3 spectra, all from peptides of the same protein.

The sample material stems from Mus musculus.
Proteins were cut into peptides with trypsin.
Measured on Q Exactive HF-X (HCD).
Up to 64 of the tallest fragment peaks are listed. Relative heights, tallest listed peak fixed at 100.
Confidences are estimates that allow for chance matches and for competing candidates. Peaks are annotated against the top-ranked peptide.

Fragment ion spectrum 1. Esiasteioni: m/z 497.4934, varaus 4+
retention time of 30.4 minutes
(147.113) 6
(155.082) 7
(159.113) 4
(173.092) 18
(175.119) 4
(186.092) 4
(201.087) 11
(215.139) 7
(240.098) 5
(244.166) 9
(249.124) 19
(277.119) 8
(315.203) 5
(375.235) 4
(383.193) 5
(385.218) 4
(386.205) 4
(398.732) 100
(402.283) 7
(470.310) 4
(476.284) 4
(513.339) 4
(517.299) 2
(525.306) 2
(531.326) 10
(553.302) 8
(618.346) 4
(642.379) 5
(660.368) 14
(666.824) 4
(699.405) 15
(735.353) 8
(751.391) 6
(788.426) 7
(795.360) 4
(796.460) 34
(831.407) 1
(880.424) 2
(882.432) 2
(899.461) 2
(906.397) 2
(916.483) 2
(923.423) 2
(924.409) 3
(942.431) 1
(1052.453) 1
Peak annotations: 147.11 (y1+ +K), 402.28 (y3+ +VR), 531.33 (y4+ +E), 660.37 (y5+ +E), 788.43 (y6+ +Q), 916.48 (y7+ +Q), 666.82 (y11++), 735.35 (y12++ +H), 277.12 (b2+ +FE), 942.43 (b8+), 386.21 (y6-NH3++), 899.46 (y7-NH3+), 249.12 (a2+), 385.22 (int(EVR))
Peptide: FELQHGTEEQQEEVRK
Conf.: 99%

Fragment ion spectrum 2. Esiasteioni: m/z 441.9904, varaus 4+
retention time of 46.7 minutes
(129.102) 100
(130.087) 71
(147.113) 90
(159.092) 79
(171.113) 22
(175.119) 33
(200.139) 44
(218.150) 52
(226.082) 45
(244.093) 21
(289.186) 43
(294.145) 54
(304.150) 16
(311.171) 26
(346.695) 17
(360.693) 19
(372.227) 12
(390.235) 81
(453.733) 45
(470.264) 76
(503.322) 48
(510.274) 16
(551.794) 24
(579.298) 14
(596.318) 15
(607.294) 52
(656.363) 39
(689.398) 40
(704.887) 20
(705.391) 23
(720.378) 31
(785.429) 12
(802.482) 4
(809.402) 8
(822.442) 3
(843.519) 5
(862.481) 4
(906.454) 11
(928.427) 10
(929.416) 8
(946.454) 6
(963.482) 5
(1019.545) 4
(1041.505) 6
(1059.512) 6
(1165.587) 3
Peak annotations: 147.11 (y1+ +K), 218.15 (y2+ +A), 289.19 (y3+ +A), 390.24 (y4+ +T), 503.32 (y5+ +I), 689.40 (y6+ +W), 802.48 (y7+ +I), 656.36 (y11++), 704.89 (y12++ +P), 470.26 (y12+++), 244.09 (b2+ +EN), 129.10 (y1-H2O+), 130.09 (y1-NH3+), 200.14 (y2-H2O+), 372.23 (y4-H2O+), 226.08 (b2-H2O+), 607.29 (int(PTDRH)), 720.38 (int(PTDRHI)), 159.09 (immonium W), 705.39 (y12++ 13C)
Peptide: ENIPTDRHIWITAAK
Conf.: 99%

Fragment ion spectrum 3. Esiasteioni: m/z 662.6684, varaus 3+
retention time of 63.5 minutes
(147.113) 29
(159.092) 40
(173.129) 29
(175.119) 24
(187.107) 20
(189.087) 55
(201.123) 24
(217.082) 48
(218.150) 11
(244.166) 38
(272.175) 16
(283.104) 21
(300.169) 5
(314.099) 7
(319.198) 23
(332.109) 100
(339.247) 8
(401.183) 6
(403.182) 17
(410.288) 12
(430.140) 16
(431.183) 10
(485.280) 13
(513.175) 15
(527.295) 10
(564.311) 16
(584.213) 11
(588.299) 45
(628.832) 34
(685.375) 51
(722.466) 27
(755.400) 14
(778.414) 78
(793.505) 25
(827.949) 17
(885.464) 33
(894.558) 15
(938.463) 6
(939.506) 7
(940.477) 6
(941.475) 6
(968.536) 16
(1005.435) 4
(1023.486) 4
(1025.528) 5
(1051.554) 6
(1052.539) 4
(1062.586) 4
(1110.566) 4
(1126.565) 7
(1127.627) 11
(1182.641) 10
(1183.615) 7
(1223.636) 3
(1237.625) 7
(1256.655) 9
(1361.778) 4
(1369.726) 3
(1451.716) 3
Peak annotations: 147.11 (y1+ +K), 218.15 (y2+ +A), 319.20 (y3+ +T), 588.30 (y6+ +PGD), 1127.63 (y11+), 564.31 (y11++), 1256.66 (y12+ +E), 628.83 (y12++), 685.38 (y13++ +L), 778.41 (y14++ +W), 827.95 (y15++ +V), 885.46 (y16++ +D), 217.08 (b2+ +SE), 332.11 (b3+ +D), 201.12 (y2-NH3+), 941.48 (y17-NH3++), 314.10 (b3-H2O+), 189.09 (a2+), 272.18 (int(WL-CO)), 300.17 (int(WL)), 401.18 (int(DVW)), 159.09 (immonium W)
Peptide: SEDVWLEAARLQPGDTAK
Conf.: 99%

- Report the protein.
  Pre-mRNA-processing factor 6 (Prpf6, Q91YR7).

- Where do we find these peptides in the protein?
  SEDVWLEAARLQPGDTAK (342-359), ENIPTDRHIWITAAK (458-472), FELQHGTEEQQEEVRK (884-899).

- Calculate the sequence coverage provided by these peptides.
  Residues covered: 49; residues in the protein: 941; coverage: 5%.